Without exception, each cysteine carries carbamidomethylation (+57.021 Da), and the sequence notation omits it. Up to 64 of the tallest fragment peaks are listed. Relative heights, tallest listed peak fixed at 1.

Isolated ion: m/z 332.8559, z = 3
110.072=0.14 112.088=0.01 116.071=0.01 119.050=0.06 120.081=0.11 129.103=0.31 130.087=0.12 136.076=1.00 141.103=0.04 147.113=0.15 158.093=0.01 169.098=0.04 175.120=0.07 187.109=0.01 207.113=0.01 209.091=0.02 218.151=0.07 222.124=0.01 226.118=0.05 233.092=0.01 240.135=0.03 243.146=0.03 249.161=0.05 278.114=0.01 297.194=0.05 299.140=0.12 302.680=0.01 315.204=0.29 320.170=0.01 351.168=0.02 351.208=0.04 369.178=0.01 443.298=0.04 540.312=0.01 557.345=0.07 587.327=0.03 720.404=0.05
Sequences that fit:
1. IYYNKPAK [99%]
Matched intensity: 74%; Backbone bonds with an ion: 6 of 7; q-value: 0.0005; Protein: Sulfite reductase [NADPH] subunit beta (cys-4, Q7S8U6); Protein positions: 901-908; Species: Neurospora crassa; Observed mass: 995.546 Da
Assignments:
| m/z | ion |
|---|---|
| 147.113 | y1 |
| 218.151 | y2 |
| 315.204 | y3 |
| 443.298 | y4 |
| 557.345 | y5 |
| 720.404 | y6 |
| 129.103 | y1-H2O |
| 130.087 | y1-NH3 |
| 297.194 | y3-H2O |
| 540.312 | y5-NH3 |
| 249.161 | a2 |
| 141.103 | PA-CO internal |
| 169.098 | PA internal |
| 243.146 | NK internal |
| 278.114 | YN internal |
| 136.076 | immonium Y |

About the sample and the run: Source species: Neurospora crassa. The sample: strain: FGSC 2489; genotype: wild type; medium: Vogel's salts, pre-grown on 2% sucrose; treatment: D-xylose; dose: 2 mM; time: 2 minute. The protease here was trypsin. Instrument for these spectra: Q Exactive.